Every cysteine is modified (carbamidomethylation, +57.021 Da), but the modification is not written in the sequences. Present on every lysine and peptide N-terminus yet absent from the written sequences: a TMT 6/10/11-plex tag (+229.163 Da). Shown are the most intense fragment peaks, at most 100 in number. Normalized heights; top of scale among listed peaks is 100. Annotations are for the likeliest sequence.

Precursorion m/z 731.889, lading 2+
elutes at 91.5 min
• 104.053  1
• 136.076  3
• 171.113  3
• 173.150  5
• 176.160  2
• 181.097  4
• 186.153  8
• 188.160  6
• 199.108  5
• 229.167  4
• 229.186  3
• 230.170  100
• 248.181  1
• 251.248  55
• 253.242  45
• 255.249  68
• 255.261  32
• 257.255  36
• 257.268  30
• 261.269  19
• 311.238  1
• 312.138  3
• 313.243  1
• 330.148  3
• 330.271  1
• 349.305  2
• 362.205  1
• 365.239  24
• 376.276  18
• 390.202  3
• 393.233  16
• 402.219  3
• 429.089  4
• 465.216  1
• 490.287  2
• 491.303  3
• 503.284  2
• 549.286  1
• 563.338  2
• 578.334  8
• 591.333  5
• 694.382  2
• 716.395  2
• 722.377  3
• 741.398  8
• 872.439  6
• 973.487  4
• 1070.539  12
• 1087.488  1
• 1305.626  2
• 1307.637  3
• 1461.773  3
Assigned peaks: cleaved tag = 230.17; a1 = 365.24; y1 = 376.28; b1 = 393.23; y7 = 1070.54; y4 = 741.40; y3 = 578.33; y5 = 872.44; b3 = 591.33; y6 = 973.49; y2 = 491.30; int. PTM-H2O = 312.14; imm(Y) = 136.08; b4 = 722.38; int. PTM = 330.15; a4 = 694.38; b2 = 490.29; a3 = 563.34; b7 = 1087.49; imm(M) = 104.05
Match: YPTMYSDK
Probability: 0.99
Mods: only the fixed ones; Molecular formula: C61[13C]8H105N11[15N]2O19S; Observed mass: 1461.763 Da; Residues whose order the peaks leave open: none

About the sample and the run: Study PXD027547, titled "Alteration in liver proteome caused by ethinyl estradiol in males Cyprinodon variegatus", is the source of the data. The sample was sourced from Cyprinodon variegatus. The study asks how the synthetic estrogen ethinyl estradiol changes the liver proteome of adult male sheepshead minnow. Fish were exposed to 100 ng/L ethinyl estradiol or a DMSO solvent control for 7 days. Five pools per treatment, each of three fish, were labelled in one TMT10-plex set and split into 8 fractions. Sample conditions: run type: fraction series; material: liver; sex: male; TMT mix: 5 ethinyl estradiol 100 ng/L pools and 5 solvent control (DMSO) pools; time: 7 days exposure. The enzyme used for digestion was trypsin. The experiment used LTQ Orbitrap Elite as its mass spectrometer.